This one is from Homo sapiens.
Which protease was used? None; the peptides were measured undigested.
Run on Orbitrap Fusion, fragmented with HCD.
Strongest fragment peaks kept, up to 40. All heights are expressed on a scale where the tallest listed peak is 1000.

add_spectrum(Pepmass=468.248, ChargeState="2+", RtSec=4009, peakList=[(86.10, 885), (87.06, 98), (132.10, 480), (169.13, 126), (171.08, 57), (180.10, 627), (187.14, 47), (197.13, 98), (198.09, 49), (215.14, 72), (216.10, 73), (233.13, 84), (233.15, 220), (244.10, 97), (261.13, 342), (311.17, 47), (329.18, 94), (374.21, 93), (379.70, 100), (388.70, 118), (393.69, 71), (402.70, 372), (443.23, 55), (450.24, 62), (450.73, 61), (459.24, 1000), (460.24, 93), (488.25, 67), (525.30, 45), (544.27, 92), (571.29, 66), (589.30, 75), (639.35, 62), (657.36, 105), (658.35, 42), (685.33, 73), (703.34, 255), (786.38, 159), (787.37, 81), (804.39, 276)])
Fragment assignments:
- y1 +L, 132.10
- y2 +T, 233.15
- b2 +LM(ox), 261.13
- b3 +L, 374.21
- b5 +GG, 488.25
- b6 +T, 589.30
- b7 +N, 703.34
- b8 +T, 804.39
- y2-H2O, 215.14
- y3-H2O, 329.18
- y6-H2O, 544.27
- y7-H2O, 657.36
- b2-CH4SO, 197.13
- b6-CH4SO, 525.30
- b6-H2O, 571.29
- b7-CH4SO, 639.35
- b7-H2O, 685.33
- b8-H2O, 786.38
- a2, 233.13
- p-H2O++, 459.24
- TN-H2O internal, 198.09
- TN internal, 216.10
- immonium L/I, 86.10
- immonium N, 87.06
Matches:
* LM(ox)LGGTNTL 99%
Molecular formula: C39H70N10O14S
Share of listed intensity explained: 70%
Backbone bonds with an ion: 6 of 8
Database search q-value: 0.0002
Organism: Homo sapiens
Order not fixed by the main ion series: L1-M2